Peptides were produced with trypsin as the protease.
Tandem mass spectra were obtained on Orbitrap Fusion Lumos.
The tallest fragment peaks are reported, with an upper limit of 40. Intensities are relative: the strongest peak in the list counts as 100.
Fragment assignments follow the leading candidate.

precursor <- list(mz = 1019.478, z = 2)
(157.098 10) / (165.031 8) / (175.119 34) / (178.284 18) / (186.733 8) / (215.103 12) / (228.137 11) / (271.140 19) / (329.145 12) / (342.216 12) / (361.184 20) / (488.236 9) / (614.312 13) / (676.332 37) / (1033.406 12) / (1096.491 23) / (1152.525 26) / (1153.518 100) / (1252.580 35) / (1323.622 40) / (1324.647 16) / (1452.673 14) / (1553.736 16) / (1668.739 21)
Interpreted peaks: b2 at 157.098, y1 at 175.119, internal VD at 215.103, internal AVG at 228.137, b4 at 271.140, internal GGVD at 329.145, y3 at 361.184, y6 at 676.332, y10 at 1096.491, y11 at 1153.518, y12 at 1252.580, y13 at 1323.622, y14 at 1452.673, y15 at 1553.736, y16 at 1668.739
Likeliest peptide: GVGGVDTEAVGGTFDISN(deam)ADR, 98%
Modified residues: deamidation on N18
Share of listed intensity explained: 77%
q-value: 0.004
Order not fixed by the main ion series: G1-V2, G12-D15, I16-N18, A19-D20